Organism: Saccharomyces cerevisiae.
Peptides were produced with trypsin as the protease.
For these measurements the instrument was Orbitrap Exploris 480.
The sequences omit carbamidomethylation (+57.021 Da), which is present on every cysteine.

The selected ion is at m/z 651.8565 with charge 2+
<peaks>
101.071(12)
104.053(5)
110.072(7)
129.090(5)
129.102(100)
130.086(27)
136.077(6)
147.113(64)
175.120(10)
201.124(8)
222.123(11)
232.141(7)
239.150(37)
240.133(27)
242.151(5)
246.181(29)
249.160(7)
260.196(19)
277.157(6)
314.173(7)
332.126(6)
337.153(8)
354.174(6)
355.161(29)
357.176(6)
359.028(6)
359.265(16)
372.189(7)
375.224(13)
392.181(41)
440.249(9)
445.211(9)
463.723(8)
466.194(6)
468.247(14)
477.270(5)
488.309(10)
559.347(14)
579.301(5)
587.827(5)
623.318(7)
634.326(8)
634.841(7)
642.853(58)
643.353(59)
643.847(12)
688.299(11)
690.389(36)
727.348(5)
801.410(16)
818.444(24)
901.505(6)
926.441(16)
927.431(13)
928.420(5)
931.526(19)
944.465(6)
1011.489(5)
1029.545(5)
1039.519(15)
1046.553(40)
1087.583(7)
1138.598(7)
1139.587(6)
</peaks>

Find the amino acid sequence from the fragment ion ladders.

Given a precursor m/z of 651.8565 and a charge of 2+, the neutral mass equals 1301.698 Da.

y ladder (C-terminus first), start = water + proton (19.018):
y1 147.113: +128.095 = K
y2 246.181: +99.068 = V
y3 359.265: +113.084 = L/I
y4 488.309: +129.044 = E
y5 559.347: +71.038 = A
y6 690.389: +131.042 = M
y7 818.444: +128.055 = Q
y8 931.526: +113.082 = L/I
y9 1046.553: +115.027 = D
Step from the last y ion to MH+: 256.15 = a gap, perhaps K + Q

b series, read from the N-terminus, starting from a proton (1.007):
b ion 372.189: +371.182 = a gap (residues unknown)
b ion 944.465: +572.276 = a gap (residues unknown)
The last b ion falls 340.23 short of MH+ minus water, which corresponds to a gap (residues unknown)

Result: <gap 256.15>DLQMAELVK, incomplete where a mass is shown. Read L as L or I.

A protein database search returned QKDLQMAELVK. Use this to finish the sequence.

Gap 256.15 -> QK (256.154)
Calculated mass 1301.701 Da; observed 1301.698 Da.

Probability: 0.99
Peak identities: a1+ at 101.07, immonium M at 104.05, y1-H2O+ at 129.10, y1-NH3+ at 130.09, y1+ at 147.11, b2-H2O+ at 239.15, b2-NH3+ at 240.13, int. LQ at 242.15, y2+ at 246.18, int. AEL at 314.17, int. MAE at 332.13, b3-H2O+ at 354.17, b3-NH3+ at 355.16, int. DLQ at 357.18, y3+ at 359.27, b3+ at 372.19, int. MAEL at 445.21, b8-H2O++ at 463.72, b4-NH3+ at 468.25, y4+ at 488.31, y5+ at 559.35, y10++ at 587.83, precursor-H2O++ at 642.85, precursor-NH3++ at 643.35, y6+ at 690.39, b6-NH3+ at 727.35, y7-NH3+ at 801.41, y7+ at 818.44, b8-H2O+ at 926.44, b8-NH3+ at 927.43, y8+ at 931.53, b8+ at 944.47, y9-NH3+ at 1029.55, b9-H2O+ at 1039.52, y9+ at 1046.55, b10-H2O+ at 1138.60, b10-NH3+ at 1139.59